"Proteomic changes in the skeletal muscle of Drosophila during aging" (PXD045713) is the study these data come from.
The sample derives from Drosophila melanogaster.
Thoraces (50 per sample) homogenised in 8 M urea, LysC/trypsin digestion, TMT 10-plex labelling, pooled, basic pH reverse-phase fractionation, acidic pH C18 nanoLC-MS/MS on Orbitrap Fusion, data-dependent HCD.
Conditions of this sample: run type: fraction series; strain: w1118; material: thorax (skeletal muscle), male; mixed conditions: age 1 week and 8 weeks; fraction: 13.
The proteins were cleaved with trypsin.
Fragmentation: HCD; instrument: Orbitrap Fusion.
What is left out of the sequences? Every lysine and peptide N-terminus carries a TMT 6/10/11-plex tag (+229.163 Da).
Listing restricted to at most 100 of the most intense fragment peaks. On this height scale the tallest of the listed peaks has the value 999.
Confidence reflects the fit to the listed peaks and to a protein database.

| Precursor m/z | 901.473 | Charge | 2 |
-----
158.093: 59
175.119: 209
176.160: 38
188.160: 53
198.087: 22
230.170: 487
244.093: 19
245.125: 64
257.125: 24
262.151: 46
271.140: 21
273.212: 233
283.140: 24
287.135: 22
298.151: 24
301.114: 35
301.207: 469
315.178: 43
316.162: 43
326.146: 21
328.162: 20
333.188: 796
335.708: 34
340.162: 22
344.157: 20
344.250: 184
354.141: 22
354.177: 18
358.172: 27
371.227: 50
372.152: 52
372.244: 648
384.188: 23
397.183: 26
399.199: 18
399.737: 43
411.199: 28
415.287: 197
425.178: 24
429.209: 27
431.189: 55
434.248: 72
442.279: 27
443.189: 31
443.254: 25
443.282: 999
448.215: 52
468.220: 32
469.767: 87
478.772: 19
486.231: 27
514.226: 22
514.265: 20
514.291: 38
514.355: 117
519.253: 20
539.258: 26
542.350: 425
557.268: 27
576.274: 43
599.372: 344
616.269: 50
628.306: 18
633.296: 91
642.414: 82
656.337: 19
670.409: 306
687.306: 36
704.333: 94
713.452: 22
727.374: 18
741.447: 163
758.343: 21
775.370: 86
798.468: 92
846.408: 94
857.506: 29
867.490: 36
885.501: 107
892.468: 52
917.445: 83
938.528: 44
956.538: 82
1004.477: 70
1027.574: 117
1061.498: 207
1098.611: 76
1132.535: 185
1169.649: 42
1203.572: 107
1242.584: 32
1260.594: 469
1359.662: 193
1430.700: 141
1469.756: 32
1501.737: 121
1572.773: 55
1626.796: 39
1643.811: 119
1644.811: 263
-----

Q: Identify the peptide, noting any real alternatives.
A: AAAVGAAGSAAAAGGADASR - 0.99

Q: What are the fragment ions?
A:
mz,ion
175.119,y1+ +R
262.151,y2+ +S
333.188,y3+ +A
448.215,y4+ +D
519.253,y5+ +A
576.274,y6+ +G
633.296,y7+ +G
704.333,y8+ +A
775.370,y9+ +A
846.408,y10+ +A
917.445,y11+ +A
1004.477,y12+ +S
1061.498,y13+ +G
1132.535,y14+ +A
1203.572,y15+ +A
1260.594,y16+ +G
1359.662,y17+ +V
1430.700,y18+ +A
1501.737,y19+ +A
301.207,b1+ +A
372.244,b2+ +A
443.282,b3+ +A
542.350,b4+ +V
599.372,b5+ +G
670.409,b6+ +A
741.447,b7+ +A
798.468,b8+ +G
885.501,b9+ +S
956.538,b10+ +A
1027.574,b11+ +A
1098.611,b12+ +A
1169.649,b13+ +A
1469.756,b17+
158.093,y1-NH3+
245.125,y2-NH3+
315.178,y3-H2O+
316.162,y3-NH3+
431.189,y4-NH3+
616.269,y7-NH3+
687.306,y8-NH3+
758.343,y9-NH3+
1242.584,y16-H2O+
867.490,b9-H2O+
938.528,b10-H2O+
273.212,a1+
344.250,a2+
415.287,a3+
514.355,a4+
642.414,a6+
713.452,a7+
857.506,a9+
892.468,prec-H2O++
244.093,internal-GAD
257.125,internal-GAAG
271.140,internal-AAAG
287.135,internal-AAGS
301.114,internal-GGAD
230.170,tag ion

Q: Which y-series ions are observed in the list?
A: y1, y2, y3, y4, y5, y6, y7, y8, y9, y10, y11, y12, y13, y14, y15, y16, y17, y18 and y19.

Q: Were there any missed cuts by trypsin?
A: No missed sites.

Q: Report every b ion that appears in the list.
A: b1, b2, b3, b4, b5, b6, b7, b8, b9, b10, b11, b12, b13 and b17.

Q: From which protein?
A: Activity-regulated cytoskeleton associated protein 1 (Arc1, Q7K1U0), residues 21 to 40.